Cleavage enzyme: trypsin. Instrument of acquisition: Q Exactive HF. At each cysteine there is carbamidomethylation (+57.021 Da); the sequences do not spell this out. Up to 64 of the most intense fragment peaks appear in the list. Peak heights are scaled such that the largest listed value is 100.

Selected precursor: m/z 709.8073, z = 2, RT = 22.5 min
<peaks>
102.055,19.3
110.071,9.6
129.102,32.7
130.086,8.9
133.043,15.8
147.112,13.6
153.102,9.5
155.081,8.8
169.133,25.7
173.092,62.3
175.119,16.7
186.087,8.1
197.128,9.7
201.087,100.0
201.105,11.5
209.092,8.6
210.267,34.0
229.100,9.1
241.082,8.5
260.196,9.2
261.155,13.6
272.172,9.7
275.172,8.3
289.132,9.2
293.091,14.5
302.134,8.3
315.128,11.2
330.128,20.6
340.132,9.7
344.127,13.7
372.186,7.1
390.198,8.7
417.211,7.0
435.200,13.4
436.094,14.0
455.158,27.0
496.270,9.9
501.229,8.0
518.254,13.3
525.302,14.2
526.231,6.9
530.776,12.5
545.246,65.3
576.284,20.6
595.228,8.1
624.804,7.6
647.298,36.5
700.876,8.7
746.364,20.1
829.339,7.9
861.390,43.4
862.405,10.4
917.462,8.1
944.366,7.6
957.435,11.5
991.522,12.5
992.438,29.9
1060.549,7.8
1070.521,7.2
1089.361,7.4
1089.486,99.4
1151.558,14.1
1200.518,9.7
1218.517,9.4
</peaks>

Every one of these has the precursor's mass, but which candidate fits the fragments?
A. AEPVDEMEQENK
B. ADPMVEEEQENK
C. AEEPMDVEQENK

Candidate C, AEEPMDVEQENK. Count the b and y ions that match: 7 for A, 5 for B and 13 for C.

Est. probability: 0.99
Fragment annotation: immonium E at 102.055 | y1-H2O at 129.102 | y1-NH3 at 130.086 | y1 at 147.112 | a2 at 173.092 | b2 at 201.087 | int PM-CO at 201.105 | int PM at 229.100 | y2 at 261.155 | a3 at 302.134 | b3 at 330.128 | int PMD at 344.127 | y3-H2O at 372.186 | y3 at 390.198 | y4-NH3 at 501.229 | y4 at 518.254 | y9++ at 545.246 | y5 at 647.298 | y6 at 746.364 | y7 at 861.390 | y8 at 992.438 | y9 at 1089.486 | y10-H2O at 1200.518 | y10 at 1218.517